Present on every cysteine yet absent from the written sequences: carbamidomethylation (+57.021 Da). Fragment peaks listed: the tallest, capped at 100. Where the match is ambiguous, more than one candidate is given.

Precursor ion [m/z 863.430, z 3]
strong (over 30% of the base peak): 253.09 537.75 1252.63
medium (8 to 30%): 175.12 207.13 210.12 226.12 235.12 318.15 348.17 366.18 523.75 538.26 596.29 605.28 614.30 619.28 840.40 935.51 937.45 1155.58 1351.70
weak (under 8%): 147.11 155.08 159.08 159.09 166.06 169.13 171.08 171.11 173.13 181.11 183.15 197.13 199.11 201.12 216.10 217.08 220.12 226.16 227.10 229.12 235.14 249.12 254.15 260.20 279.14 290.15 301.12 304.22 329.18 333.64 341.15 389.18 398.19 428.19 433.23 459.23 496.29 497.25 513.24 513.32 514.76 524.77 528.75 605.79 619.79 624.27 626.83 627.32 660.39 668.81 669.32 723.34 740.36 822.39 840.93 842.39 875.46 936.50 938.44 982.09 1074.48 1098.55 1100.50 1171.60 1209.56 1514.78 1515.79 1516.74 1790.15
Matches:
1. HDLFTPEPHYVPGYAGFFPQLR: high, 99%
Calculated monoisotopic mass: 2587.2648 Da
Explained intensity: 64%
Cleavages seen: 14 of 21
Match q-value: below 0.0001
Observed mass: 2587.268 Da
Residues whose order the peaks leave open: H1-D2, P6-E7, G13-Y14, A15-F17, P19-L21
Peak assignments: PG internal at 155.08 | VP-CO internal at 169.13 | TP-CO internal at 171.11 | y1 at 175.12 | VP internal at 197.13 | TP internal at 199.11 | DL-CO internal at 201.12 | PQ internal at 226.12 | PE internal at 227.10 | DL internal at 229.12 | FT internal at 249.12 | b2 at 253.09 | VPG internal at 254.15 | PGY internal at 318.15 | b3-H2O at 348.17 | b3 at 366.18 | PGYA internal at 389.18 | y4-NH3 at 496.29 | b4 at 513.24 | y4 at 513.32 | b9-H2O++ at 528.75 | b9++ at 537.75 | b5-H2O at 596.29 | b5 at 614.30 | b10++ at 619.28 | PEPHY internal at 624.27 | y11++ at 626.83 | y5 at 660.39 | b11++ at 668.81 | b11++ iso1 at 669.32 | PEPHYV internal at 723.34 | b7-H2O at 822.39 | b7 at 840.40 | y8 at 935.51 | b8 at 937.45 | b9 at 1074.48 | y10 at 1155.58 | y11 at 1252.63 | y12 at 1351.70 | y13 at 1514.78 | y13 iso1 at 1515.79

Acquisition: The analysed material came from Homo sapiens. Experimental condition: material: spermatozoa; clinical group: healthy normozoospermic fertile. The sample was digested using trypsin. The data come from Q Exactive HF.